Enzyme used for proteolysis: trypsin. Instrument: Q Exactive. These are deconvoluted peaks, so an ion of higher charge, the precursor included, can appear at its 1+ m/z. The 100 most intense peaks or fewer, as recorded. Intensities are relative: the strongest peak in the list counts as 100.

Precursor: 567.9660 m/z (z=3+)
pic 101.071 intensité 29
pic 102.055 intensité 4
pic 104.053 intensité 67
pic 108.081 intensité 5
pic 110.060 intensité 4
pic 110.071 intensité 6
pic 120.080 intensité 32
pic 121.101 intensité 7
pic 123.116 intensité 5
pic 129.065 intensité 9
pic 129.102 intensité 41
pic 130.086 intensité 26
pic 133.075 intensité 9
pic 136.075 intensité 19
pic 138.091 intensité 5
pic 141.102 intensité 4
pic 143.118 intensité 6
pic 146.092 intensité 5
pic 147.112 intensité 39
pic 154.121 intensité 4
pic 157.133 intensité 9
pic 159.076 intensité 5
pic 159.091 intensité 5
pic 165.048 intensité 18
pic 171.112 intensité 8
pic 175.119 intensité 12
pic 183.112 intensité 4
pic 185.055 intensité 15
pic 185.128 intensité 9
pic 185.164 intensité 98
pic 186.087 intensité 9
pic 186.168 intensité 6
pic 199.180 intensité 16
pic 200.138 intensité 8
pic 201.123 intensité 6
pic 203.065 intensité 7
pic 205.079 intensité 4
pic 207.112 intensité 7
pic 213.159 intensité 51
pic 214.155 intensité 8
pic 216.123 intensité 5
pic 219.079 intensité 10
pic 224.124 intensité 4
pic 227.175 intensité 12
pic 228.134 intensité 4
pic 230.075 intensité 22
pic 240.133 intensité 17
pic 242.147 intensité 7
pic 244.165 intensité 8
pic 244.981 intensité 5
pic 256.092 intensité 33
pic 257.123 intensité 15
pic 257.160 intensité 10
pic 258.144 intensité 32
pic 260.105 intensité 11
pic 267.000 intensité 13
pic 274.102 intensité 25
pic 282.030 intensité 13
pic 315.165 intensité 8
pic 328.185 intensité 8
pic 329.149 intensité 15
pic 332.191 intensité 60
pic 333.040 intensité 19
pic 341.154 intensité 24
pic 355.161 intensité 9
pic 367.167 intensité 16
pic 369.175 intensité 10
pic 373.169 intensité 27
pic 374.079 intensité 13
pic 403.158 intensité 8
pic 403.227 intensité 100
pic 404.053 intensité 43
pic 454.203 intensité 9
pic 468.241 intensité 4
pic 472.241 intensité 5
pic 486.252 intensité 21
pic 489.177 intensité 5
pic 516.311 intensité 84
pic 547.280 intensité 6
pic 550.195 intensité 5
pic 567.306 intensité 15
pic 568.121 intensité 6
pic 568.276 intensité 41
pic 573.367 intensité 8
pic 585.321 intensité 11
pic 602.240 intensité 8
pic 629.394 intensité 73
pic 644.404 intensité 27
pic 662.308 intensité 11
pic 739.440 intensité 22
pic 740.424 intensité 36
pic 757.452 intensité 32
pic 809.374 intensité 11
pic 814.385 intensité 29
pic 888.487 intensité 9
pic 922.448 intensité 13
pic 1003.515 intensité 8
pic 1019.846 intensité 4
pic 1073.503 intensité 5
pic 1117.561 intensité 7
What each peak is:
147.112 → y1 +K
138.091 → y2²⁺ +Q
332.191 → y3 +G
403.227 → y4 +A
516.311 → y5 +I
629.394 → y6 +L
757.452 → y7 +Q
888.487 → y8 +M
1003.515 → y9 +D
1117.561 → y10 +N
213.159 → b2 +VL
328.185 → b3 +D
486.252 → b5 +SA
585.321 → b6 +V
814.385 → b8 +ND
129.102 → y1-H2O
130.086 → y1-NH3
257.160 → y2-H2O
258.144 → y2-NH3
315.165 → y3-NH3
740.424 → y7-NH3
468.241 → b5-H2O
185.164 → a2
129.065 → int. AG
143.118 → int. AV-CO
157.133 → int. IA-CO
159.076 → int. SA
171.112 → int. AV
185.055 → int. DS-H2O
185.128 → int. IA
186.087 → int. GQ
199.180 → int. LI-CO
203.065 → int. DS
214.155 → int. QL-CO
227.175 → int. LI
230.075 → int. ND
242.147 → int. QL
256.092 → int. DSA-H2O
257.123 → int. AGQ
260.105 → int. MQ
274.102 → int. DSA
373.169 → int. DSAV
489.177 → int. NDMQ
101.071 → Imm-Q
104.053 → Imm-M
186.168 → a2 iso1
Likeliest peptide: VLDSAVNDMQLIAGQK - 0.99
Molecular formula: C72H124N20O25S | Error: -0.3 ppm | Share of listed intensity explained: 66% | Bonds covered: 13 of 15 | Observed mass: 1700.876 Da | Residues the ladder does not order: V1-L2, S4-A5